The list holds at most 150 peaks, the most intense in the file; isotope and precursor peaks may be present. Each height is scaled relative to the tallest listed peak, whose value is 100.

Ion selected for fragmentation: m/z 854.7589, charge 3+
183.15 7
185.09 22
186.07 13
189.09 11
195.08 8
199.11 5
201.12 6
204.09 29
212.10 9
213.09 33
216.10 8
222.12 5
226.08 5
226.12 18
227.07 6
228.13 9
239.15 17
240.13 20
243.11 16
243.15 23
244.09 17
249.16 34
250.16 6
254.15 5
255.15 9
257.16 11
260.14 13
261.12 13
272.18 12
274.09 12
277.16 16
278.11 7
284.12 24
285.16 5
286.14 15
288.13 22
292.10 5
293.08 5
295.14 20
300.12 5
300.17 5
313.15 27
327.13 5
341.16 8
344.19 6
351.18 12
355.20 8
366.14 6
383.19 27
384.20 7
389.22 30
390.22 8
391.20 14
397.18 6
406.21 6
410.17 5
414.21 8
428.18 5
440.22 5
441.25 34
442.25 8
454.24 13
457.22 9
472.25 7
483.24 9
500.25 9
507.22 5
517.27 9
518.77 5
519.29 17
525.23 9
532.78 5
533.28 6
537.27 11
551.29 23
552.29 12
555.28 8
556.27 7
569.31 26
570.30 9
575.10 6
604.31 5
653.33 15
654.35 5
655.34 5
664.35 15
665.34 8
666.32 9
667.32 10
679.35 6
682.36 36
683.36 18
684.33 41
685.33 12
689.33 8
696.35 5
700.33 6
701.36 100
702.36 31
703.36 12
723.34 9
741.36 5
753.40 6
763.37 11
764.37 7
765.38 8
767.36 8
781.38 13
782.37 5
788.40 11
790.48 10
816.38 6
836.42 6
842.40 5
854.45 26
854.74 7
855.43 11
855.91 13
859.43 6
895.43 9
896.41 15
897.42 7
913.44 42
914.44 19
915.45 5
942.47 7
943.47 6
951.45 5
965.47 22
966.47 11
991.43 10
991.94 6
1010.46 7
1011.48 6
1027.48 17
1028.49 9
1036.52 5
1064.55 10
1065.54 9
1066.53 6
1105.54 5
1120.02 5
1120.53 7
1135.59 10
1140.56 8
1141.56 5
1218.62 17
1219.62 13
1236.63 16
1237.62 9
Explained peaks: 261.12 -> y2 +QN | 389.22 -> y3 +K | 517.27 -> y4 +Q | 604.31 -> y5 +S | 701.36 -> y6 +P | 351.18 -> y6²⁺ | 816.38 -> y7 +D | 913.44 -> y8 +P | 457.22 -> y8²⁺ | 1027.48 -> y9 +N | 1140.56 -> y10 +L | 277.16 -> b2 +LY | 391.20 -> b3 +N | 519.29 -> b4 +K | 682.36 -> b5 +Y | 965.47 -> b8 +PDA | 483.24 -> b8²⁺ | 1064.55 -> b9 +V | 532.78 -> b9²⁺ | 1135.59 -> b10 +A | 1236.63 -> b11 +T | 243.11 -> y2-H2O | 244.09 -> y2-NH3 | 500.25 -> y4-NH3 | 684.33 -> y6-NH3 | 895.43 -> y8-H2O | 896.41 -> y8-NH3 | 1010.46 -> y9-NH3 | 741.36 -> y13-NH3²⁺ | 664.35 -> b5-H2O | 665.34 -> b5-NH3 | 1218.62 -> b11-H2O | 249.16 -> a2 | 185.09 -> internal PS | 212.10 -> internal NP | 213.09 -> internal PD | 216.10 -> internal SQ | 228.13 -> internal LN | 243.15 -> internal NK | 257.16 -> internal QK | 260.14 -> internal TW-CO | 272.18 -> internal WL-CO | 278.11 -> internal YN | 284.12 -> internal PDA | 286.14 -> internal DAV | 288.13 -> internal TW | 295.14 -> internal PSQ-H2O | 300.12 -> internal DPS | 300.17 -> internal WL | 313.15 -> internal PSQ | 327.13 -> internal NPD | 344.19 -> internal SQK | 383.19 -> internal PDAV | 406.21 -> internal YNK | 414.21 -> internal WLN | 428.18 -> internal DPSQ | 441.25 -> internal PSQK | 472.25 -> internal ATWL | 525.23 -> internal PDPSQ | 555.28 -> internal PDAVAT | 569.31 -> internal PSQKQ | 653.33 -> internal PDPSQK | 250.16 -> a2 isotope | 384.20 -> internal PDAV isotope | 390.22 -> y3 isotope | 442.25 -> internal PSQK isotope | 533.28 -> b9²⁺ isotope | 683.36 -> b5 isotope | 685.33 -> y6-NH3 isotope | 702.36 -> y6 isotope | 703.36 -> y6 2nd isotope | 914.44 -> y8 isotope | 915.45 -> y8 2nd isotope | 966.47 -> b8 isotope | 1028.49 -> y9 isotope | 1065.54 -> b9 isotope | 1141.56 -> y10 isotope | 1219.62 -> b11-H2O isotope
Candidates, best first:
  LYNKYPDAVATWLNPDPSQKQN, 0.99
Elemental formula: C116H172N30O36
Monoisotopic mass: 2561.2551 Da
Precursor mass error: -0.1 ppm
Bonds covered: 17 of 21
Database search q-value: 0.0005
Organism: Homo sapiens
Neutral mass: 2561.255 Da
Order not fixed by the main ion series: L1-Y2, P6-A8, Q21-N22

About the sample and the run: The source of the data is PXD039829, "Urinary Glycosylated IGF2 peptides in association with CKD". Derived from Homo sapiens. There was no protease digestion in this experiment.